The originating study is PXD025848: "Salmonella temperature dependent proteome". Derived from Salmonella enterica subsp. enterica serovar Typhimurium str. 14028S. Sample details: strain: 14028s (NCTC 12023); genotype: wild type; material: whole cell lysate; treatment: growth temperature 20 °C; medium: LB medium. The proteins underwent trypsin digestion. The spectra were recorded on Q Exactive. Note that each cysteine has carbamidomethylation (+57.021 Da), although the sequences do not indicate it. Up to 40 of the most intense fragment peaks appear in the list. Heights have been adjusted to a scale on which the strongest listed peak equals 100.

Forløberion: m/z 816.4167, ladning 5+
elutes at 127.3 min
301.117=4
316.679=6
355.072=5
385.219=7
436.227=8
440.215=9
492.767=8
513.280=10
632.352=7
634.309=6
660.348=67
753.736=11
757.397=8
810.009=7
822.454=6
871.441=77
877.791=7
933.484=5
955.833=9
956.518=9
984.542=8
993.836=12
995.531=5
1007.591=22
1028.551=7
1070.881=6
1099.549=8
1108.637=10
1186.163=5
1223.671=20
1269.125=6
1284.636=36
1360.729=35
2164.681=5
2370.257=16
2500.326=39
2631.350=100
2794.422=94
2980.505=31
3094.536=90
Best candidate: DLRQFPNIDNAYMELGTNRADAVLHDTPNILYFIK
Chance of being right: 0.99
Explained intensity: 84%
Bond coverage: 16 of 34
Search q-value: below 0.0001
Residues the ladder does not order: D1-R3, E14-D21, A22-L24, P28-K35
Peak annotations: 385.219: b3, 436.227: b7 2+, 440.215: int(PNID), 492.767: b8 2+, 513.280: b4, 632.352: a5, 634.309: b11-NH3 2+, 660.348: b5, 757.397: b6, 822.454: y14 2+, 871.441: b7, 877.791: y23 3+, 955.833: y25 3+, 984.542: b8, 993.836: y26 3+, 1007.591: y8, 1099.549: b9, 1108.637: y9, 1223.671: y10, 1284.636: b11, 1360.729: y11, 2500.326: y22, 2631.350: y23, 2794.422: y24, 3094.536: y27